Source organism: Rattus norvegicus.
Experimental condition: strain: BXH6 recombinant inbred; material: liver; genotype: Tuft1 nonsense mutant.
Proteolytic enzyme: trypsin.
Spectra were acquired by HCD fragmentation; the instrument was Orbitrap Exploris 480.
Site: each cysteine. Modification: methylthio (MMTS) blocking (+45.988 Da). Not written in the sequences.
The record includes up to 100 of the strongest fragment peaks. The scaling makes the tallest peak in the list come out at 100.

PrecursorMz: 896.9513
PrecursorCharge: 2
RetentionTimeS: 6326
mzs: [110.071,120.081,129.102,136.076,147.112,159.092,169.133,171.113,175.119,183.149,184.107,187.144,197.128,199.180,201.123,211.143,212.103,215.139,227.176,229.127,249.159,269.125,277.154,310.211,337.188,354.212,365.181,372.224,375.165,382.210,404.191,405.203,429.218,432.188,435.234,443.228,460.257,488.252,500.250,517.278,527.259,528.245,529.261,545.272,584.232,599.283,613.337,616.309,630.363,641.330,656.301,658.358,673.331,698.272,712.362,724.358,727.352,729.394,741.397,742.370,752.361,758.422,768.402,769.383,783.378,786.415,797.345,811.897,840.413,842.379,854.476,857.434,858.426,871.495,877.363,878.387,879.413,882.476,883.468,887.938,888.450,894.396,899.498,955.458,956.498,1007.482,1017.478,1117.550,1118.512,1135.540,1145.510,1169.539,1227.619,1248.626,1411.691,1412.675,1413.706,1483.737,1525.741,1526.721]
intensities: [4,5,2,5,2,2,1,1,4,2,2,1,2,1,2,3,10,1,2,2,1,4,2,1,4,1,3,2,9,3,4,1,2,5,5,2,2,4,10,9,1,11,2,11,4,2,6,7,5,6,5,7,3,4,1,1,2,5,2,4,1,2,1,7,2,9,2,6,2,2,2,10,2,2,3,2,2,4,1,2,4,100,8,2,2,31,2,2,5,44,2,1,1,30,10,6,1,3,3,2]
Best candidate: LGPNYLQIPVNCPYR
Reliability: 99%
Mods: only the fixed ones; Matched intensity: 75%; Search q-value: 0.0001; Measured neutral mass: 1791.888 Da
Assignments:
136.08 → immonium Y
169.13 → int. PV-CO
171.11 → b2
175.12 → y1
183.15 → int. IP-CO
184.11 → int. PN-CO
197.13 → int. PV
211.14 → int. IP
212.10 → int. PN
249.16 → int. YL-CO
269.13 → int. GPN
277.15 → int. YL
310.21 → int. IPV
354.21 → a4
365.18 → b4-NH3
375.17 → int. PNY
382.21 → b4
432.19 → int. GPNY
435.23 → y3
488.25 → int. PNYL
517.28 → a5
527.26 → b5-H2O
528.25 → b5-NH3
545.27 → b5
584.23 → y4
616.31 → y10-NH3^2
630.36 → a6
641.33 → b6-NH3
658.36 → b6
698.27 → y5
729.39 → int. PNYLQI
758.42 → a7
768.40 → b7-H2O
769.38 → b7-NH3
786.42 → b7
797.35 → y6
811.90 → y13^2
840.41 → y14^2
877.36 → y7-NH3
882.48 → b8-NH3
887.94 → parent-H2O^2
894.40 → y7
899.50 → b8
1007.48 → y8
1118.51 → y9-NH3
1135.54 → y9
1248.63 → y10
1411.69 → y11
1525.74 → y12